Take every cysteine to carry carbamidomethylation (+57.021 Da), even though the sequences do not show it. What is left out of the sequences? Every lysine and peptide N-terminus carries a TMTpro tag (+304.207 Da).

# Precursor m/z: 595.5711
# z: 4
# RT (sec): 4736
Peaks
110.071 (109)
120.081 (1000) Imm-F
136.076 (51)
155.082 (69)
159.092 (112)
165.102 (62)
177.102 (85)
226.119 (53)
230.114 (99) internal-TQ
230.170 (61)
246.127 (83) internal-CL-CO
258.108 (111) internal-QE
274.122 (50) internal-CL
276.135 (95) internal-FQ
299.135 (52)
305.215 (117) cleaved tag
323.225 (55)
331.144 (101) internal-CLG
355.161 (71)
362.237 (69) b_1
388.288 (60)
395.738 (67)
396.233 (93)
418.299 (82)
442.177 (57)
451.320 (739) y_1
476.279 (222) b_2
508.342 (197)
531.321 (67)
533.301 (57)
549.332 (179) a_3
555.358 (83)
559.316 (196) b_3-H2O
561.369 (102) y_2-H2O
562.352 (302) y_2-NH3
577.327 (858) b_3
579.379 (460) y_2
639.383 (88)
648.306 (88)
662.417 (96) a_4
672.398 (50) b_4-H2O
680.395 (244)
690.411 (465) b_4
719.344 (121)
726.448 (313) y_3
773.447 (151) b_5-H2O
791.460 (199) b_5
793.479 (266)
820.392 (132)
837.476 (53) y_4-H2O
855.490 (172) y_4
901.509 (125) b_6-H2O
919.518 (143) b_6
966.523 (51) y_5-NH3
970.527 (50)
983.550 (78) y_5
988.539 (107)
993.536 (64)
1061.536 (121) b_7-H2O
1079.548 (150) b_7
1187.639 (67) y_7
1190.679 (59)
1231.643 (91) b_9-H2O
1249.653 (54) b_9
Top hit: GNTLTQCLGFQEFQK
Posterior probability: 99%
Theoretical neutral mass: 2378.2550 Da; Error: +0.1 ppm; Matched intensity: 72%; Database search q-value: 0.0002; Precursor neutral mass: 2378.255 Da

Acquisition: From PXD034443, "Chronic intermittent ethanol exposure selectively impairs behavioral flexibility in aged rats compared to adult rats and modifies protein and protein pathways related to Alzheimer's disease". The sample is from Rattus norvegicus. Sample details: material: hippocampus; time: aged (70 weeks old at start); tmt mix: ethanol gavage and water gavage rats; fraction: 9. For digestion, trypsin was used. Run on Q Exactive HF.